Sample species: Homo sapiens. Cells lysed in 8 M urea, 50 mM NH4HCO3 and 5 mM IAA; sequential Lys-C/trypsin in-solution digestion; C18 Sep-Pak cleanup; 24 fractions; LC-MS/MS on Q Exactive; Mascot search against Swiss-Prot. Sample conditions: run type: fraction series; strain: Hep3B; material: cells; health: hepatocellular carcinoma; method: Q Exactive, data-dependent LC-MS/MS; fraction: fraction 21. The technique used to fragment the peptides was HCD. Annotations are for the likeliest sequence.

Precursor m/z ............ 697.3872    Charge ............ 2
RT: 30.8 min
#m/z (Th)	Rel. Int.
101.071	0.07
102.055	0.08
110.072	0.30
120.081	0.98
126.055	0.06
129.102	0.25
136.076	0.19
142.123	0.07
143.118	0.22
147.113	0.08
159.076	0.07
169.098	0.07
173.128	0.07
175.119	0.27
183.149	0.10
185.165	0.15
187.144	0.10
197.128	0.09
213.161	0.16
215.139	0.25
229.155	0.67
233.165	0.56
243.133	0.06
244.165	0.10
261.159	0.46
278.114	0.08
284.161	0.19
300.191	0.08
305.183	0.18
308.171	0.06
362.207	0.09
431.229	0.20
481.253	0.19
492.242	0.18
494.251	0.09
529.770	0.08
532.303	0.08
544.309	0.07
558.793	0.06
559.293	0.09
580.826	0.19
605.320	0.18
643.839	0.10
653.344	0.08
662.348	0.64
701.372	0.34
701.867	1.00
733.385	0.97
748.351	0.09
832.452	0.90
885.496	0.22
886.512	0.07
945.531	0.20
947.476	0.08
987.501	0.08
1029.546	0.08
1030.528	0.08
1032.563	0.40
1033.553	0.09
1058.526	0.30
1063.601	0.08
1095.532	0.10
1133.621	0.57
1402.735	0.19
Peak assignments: y(1)+ = 175.119 | y(4)+ = 492.242 | y(5)+ = 605.320 | y(6)+ = 662.348 | y(7)+ = 733.385 | y(8)+ = 832.452 | y(9)+ = 945.531 | y(10)+ = 1032.563 | y(11)+ = 1133.621 | b(2)+ = 261.159 | b(3)+ = 362.207 | y(11)-NH3++ = 558.793 | b(4)-H2O+ = 431.229 | b(5)-H2O+ = 544.309 | a(2)+ = 233.165 | int LV-CO = 185.165 | int LT-CO = 187.144 | int LT-H2O = 197.128 | int LV = 213.161 | int LT = 215.139 | int SLV = 300.191 | Imm-E = 102.055 | Imm-F = 120.081 | y(11)-NH3++ 13C = 559.293
Likeliest peptide: FLTSLVAGLSTER
Reliability: 0.99
Also possible: none
Molecular formula: C62H104N16O20; Monoisotopic mass: 1392.7613 Da; Error: -1.0 ppm; Share of listed intensity explained: 54%; Bonds covered: 9 of 12; Protein match: E3 ubiquitin-protein ligase listerin (LTN1, O94822); Neutral mass: 1392.760 Da